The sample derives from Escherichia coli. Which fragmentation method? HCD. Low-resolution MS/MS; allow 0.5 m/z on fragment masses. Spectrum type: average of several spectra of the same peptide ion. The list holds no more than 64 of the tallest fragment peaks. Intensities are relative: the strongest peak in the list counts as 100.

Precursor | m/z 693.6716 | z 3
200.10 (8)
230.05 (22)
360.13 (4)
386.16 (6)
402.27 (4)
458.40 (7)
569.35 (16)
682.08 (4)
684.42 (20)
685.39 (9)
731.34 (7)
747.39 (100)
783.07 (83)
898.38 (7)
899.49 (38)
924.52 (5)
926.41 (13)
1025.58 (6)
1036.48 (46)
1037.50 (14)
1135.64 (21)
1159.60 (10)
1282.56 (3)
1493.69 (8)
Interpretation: QESGIAPNFVHSQDGSHLR, 0.99
Molecular formula: C88H135N29O30 | Calculated monoisotopic mass: 2077.9930 Da | Share of listed intensity explained: 87% | Order not fixed by the main ion series: Q1-G4, P7-N8, S12-Q13, G15-R19
Fragment ions: 569.35 [y5]; 684.42 [y6]; 899.49 [y8]; 1036.48 [y9]; 1135.64 [y10]; 1282.56 [y11]; 1493.69 [y13]; 747.39 [y13++]; 783.07 [y14++]; 402.27 [b4]; 926.41 [b9-H2O]; 1025.58 [b10-H2O]; 230.05 [a2]; 685.39 [y6 13C]; 1037.50 [y9 13C]